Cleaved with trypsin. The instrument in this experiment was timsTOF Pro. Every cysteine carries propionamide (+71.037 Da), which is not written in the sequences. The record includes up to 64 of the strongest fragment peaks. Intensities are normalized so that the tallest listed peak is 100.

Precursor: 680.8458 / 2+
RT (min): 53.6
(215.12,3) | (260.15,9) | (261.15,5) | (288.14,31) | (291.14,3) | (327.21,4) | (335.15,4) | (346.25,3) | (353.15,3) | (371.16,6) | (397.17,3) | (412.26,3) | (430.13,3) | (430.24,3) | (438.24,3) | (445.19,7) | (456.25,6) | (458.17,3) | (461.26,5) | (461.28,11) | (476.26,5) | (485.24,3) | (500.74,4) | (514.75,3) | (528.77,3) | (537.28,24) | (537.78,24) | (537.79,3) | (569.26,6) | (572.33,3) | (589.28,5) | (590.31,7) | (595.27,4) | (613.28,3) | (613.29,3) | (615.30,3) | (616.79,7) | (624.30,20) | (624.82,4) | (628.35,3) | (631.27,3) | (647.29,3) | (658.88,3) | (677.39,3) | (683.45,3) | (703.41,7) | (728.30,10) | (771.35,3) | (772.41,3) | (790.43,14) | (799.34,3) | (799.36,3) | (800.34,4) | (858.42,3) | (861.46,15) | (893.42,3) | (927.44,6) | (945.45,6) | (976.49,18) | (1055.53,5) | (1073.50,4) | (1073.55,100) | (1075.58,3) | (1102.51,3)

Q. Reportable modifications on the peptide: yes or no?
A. No reportable modification.

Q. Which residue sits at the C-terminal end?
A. Lysine (K)

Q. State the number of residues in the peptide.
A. Residue count: 12.

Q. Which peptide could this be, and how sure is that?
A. ICPDASLEDAKK - 0.99

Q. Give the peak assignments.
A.
ion	m/z
a2	260.15
b2	288.14
y3	346.25
int SLED	445.19
int CPDA	458.17
y4	461.28
y10-NH3 2+	528.77
y10 2+	537.28
y10 2+ M+1	537.78
y5	590.31
int PDASLE	613.28
y11-H2O 2+	615.30
y11 2+	624.30
y6	703.41
y7-H2O	772.41
y7	790.43
y8	861.46
y9	976.49
y10-H2O	1055.53
y10	1073.55

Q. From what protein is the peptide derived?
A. Parkinson disease protein 7 (PARK7, Q99497), residues 52 to 63.

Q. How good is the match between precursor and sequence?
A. Referenced to the computed m/z of 680.8425, the error is +4.9 ppm.

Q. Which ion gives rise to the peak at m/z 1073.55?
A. Ion y10 is the peak at m/z 1073.55: the last 10 residues (PDASLEDAKK), charge 1+.